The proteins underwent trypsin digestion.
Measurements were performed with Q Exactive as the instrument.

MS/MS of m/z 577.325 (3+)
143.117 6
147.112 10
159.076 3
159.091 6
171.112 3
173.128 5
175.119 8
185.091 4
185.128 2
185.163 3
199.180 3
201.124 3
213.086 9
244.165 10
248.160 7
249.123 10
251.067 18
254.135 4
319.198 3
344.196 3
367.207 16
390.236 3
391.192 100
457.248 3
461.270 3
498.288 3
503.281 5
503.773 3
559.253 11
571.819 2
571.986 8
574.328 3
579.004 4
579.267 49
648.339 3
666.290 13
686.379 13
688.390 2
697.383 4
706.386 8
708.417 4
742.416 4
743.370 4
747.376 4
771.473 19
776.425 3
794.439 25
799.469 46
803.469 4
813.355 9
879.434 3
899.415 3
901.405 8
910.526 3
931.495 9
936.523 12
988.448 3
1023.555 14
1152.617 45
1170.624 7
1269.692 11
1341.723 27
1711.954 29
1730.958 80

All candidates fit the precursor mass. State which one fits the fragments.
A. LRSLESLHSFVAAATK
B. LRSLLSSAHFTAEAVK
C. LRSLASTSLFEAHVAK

Candidate A. Matches (b and y ions) = 14 for A, 1 for B and 1 for C.

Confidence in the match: very strong
Assignments: 147.112 = y1+; 248.160 = y2+; 319.198 = y3+; 390.236 = y4+; 461.270 = y5+; 794.439 = y8+; 931.495 = y9+; 686.379 = b6+; 799.469 = b7+; 936.523 = b8+; 1023.555 = b9+; 1170.624 = b10+; 1269.692 = b11+; 706.386 = b13++; 776.425 = y8-H2O+; 457.248 = y9-H2O++; 503.281 = b9-H2O++; 503.773 = b9-NH3++; 1152.617 = b10-H2O+; 697.383 = b13-H2O++; 771.473 = a7+